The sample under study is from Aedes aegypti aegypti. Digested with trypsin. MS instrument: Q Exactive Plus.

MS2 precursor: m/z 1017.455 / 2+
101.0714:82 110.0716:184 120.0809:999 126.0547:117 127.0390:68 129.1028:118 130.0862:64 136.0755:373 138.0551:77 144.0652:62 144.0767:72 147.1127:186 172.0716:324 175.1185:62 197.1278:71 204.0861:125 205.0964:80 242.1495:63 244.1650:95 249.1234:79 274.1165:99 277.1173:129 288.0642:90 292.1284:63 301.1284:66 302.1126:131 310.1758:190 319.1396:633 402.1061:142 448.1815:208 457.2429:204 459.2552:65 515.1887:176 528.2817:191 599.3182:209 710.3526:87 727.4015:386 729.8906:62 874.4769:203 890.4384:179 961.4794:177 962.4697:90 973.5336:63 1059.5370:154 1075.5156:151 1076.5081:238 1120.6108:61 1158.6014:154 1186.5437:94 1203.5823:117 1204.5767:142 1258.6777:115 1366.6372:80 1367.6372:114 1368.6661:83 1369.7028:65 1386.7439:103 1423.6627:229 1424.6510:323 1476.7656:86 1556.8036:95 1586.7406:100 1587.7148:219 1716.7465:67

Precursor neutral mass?
Neutral mass: 2032.895 Da; formula: (m/z − 1.00728) × 2.

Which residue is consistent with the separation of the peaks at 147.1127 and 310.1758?
A residue mass of 163.0633, that of tyrosine (Y), matches the observed gap of 163.0631.

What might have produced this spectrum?
NGFEYGYQNAYQAAFYK
Confidence: 0.99
Alternatives: none

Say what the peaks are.
101.0714 Imm-Q; 120.0809 Imm-F; 129.1028 y(1)-H2O; 130.0862 y(1)-NH3; 136.0755 Imm-Y; 144.0767 a(2); 147.1127 y(1); 172.0716 b(2); 205.0964 internal GF; 249.1234 internal FE-CO; 277.1173 internal FE; 292.1284 internal YQ; 301.1284 b(3)-H2O; 302.1126 b(3)-NH3; 310.1758 y(2); 319.1396 b(3); 448.1815 b(4); 457.2429 y(3); 528.2817 y(4); 599.3182 y(5); 710.3526 y(6)-NH3; 890.4384 y(7); 961.4794 y(8); 1075.5156 y(9); 1186.5437 y(10)-NH3; 1203.5823 y(10); 1204.5767 y(10) M+1; 1366.6372 y(11); 1367.6372 y(11) M+1; 1423.6627 y(12); 1586.7406 y(13)

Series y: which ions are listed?
y1, y2, y3, y4, y5, y7, y8, y9, y10, y11, y12 and y13.

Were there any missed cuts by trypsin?
Zero.

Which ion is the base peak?
That peak, m/z 120.0809, is Imm-F: the immonium ion of phenylalanine.